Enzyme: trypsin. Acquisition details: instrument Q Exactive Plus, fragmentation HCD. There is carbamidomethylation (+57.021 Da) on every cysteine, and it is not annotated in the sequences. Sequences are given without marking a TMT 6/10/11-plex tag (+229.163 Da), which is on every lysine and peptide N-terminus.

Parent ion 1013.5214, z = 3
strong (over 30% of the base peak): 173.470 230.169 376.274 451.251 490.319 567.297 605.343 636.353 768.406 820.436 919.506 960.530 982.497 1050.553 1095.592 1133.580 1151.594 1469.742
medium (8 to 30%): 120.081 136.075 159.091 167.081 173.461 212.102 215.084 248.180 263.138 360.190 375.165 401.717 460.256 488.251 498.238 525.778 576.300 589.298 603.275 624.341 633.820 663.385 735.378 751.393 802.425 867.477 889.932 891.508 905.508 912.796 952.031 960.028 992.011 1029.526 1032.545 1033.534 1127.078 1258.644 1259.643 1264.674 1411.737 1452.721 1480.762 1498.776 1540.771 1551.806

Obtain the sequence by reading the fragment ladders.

A neutral mass of 3037.542 Da follows from the precursor at m/z 1013.5214 with charge 3+.

Beginning at water plus a proton (19.018), read the y ions from the C-terminus:
y1 376.274: +357.256 = K(+229.16)
y2 490.319: +114.045 = N
y3 605.343: +115.024 = possibly D
y4 768.406: +163.063 = Y
y5 867.477: +99.071 = V
y6 982.497: +115.020 = D
y7 1095.592: +113.095 = L/I
y8 1258.644: +163.052 = Y
y10 1469.742: +211.098 = maybe N + P; order not shown
y11 1540.771: +71.029 = A
How far from the last y ion to MH+? 1497.78 = a gap that this step does not resolve

Stepping through the b ions from the N-terminus, beginning from a proton (1.007):
b(n) 636.353: +635.346 = a gap that this step does not resolve
b(n) 820.436: +184.083 = maybe P + S; order not shown
b(n) 919.506: +99.070 = V
b(n) 1050.553: +131.047 = M
b(n) 1151.594: +101.041 = T
b(n) 1264.674: +113.080 = L/I
b(n) 1411.737: +147.063 = F
b(n) 1498.776: +87.039 = S

Putting the steps together: {635.346}{184.083}VMTLFSA{211.098}YLDVY{115.024}NK. This is not a full sequence. I and L are not distinguished.

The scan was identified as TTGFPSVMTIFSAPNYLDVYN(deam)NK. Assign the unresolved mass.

(tmt)-TTGF accounts for the 635.346 gap (calc. 635.348).
PS accounts for the 184.083 gap (calc. 184.085).
PN accounts for the 211.098 gap (calc. 211.096).
N(deam) accounts for the 115.024 gap (calc. 115.027).
The peptide's calculated mass is 3037.551 Da.

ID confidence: 0.98
Assigned peaks: immonium F 120.081 | immonium Y 136.075 | internal PN 212.102 | tag ion 230.169 | internal VY 263.138 | internal PNY 375.165 | y1 376.274 | internal PNYL 488.251 | y2 490.319 | internal PNYLD 603.275 | y3 605.343 | b4 636.353 | y10(2+) 735.378 | y4 768.406 | b6-H2O 802.425 | b6 820.436 | y5 867.477 | a7 891.508 | b7 919.506 | y6 982.497 | b8-H2O 1032.545 | b8 1050.553 | y7 1095.592 | b9-H2O 1133.580 | b9 1151.594 | y8 1258.644 | y8 iso1 1259.643 | b10 1264.674 | b11 1411.737 | y10-NH3 1452.721 | y10 1469.742 | b12-H2O 1480.762 | b12 1498.776 | y11 1540.771 | b13-H2O 1551.806